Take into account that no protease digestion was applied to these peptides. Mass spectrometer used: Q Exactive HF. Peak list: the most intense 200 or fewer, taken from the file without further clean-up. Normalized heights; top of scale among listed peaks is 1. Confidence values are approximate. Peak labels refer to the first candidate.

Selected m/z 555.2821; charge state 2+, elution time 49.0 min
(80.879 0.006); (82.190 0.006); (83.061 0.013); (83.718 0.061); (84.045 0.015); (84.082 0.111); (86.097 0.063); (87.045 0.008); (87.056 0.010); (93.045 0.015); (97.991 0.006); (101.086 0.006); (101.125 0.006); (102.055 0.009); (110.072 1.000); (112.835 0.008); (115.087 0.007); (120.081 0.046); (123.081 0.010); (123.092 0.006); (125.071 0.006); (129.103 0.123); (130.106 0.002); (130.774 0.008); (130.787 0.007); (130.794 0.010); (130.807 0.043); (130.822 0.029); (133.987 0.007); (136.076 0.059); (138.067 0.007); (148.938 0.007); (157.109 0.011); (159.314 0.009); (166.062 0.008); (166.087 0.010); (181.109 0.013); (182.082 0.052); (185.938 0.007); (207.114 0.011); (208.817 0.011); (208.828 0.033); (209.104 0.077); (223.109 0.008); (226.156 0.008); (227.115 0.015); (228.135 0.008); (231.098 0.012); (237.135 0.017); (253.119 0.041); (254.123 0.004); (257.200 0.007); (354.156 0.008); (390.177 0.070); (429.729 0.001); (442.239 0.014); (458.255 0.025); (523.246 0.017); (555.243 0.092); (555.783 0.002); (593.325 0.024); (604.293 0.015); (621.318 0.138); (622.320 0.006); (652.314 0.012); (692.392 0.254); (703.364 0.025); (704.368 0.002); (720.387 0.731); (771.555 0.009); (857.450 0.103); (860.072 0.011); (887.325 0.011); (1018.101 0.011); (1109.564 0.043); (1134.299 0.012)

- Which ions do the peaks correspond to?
  * 182.08 = y1
* 253.12 = y2
* 390.18 = y3
* 652.31 = y5
* 458.26 = b4
* 621.32 = b5
* 720.39 = b6
* 857.45 = b7
* 604.29 = b5-NH3
* 703.36 = b6-NH3
* 593.33 = a5
* 692.39 = a6
* 1109.56 = precursor
* 181.11 = internal HA-CO
* 209.10 = internal HA
* 237.14 = internal VH
* 110.07 = imm. H
* 136.08 = imm. Y
* 254.12 = y2 M+1
* 622.32 = b5 M+1
* 704.37 = b6-NH3 M+1

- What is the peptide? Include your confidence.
  RVAMYVHAY
Estimated confidence: 0.99
Next best: none found